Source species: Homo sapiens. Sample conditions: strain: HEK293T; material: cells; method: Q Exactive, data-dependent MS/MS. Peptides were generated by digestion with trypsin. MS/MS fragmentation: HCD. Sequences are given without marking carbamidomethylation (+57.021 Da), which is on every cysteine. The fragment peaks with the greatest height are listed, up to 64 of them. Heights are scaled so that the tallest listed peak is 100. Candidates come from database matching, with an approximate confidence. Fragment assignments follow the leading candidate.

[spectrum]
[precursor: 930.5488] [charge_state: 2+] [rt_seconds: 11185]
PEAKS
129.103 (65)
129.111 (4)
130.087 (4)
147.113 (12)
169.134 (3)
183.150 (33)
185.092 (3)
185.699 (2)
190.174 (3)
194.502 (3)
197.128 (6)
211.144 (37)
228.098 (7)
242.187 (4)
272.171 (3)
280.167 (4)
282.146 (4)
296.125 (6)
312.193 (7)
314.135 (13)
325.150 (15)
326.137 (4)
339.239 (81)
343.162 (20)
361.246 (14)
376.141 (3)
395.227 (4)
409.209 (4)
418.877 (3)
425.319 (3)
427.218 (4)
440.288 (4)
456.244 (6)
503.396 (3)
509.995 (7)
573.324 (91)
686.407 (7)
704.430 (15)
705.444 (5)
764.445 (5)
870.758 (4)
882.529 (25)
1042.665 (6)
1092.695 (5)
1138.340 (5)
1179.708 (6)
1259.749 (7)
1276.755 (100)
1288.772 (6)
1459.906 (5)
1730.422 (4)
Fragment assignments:
147.113 y_1+
361.246 y_3+
573.324 y_5+
686.407 y_6+
882.529 y_8+
1179.708 y_11+
1276.755 y_12+
343.162 b_3+
456.244 b_4+
129.103 y_1-H2O+
130.087 y_1-NH3+
242.187 y_2-H2O+
228.098 b_2-H2O+
325.150 b_3-H2O+
169.134 internal-PV-CO
183.150 internal-PL-CO
185.092 internal-PS
197.128 internal-PV
211.144 internal-PL
282.146 internal-PSP
296.125 internal-PDT-H2O
312.193 internal-TPL
314.135 internal-PDT
339.239 internal-PLK
395.227 internal-PSPL
427.218 internal-IPDT
440.288 internal-TPLK
Rank 1: [Carbamyl]-TTPLKPSPLPVIPDTIK
How sure: secure
Mods: carbamylation on the N-terminus; Monoisotopic mass: 1859.0768 Da; Precursor mass error: +3.4 ppm; Backbone bonds with an ion: 9 of 16; Taxon: Homo sapiens; Neutral mass: 1859.083 Da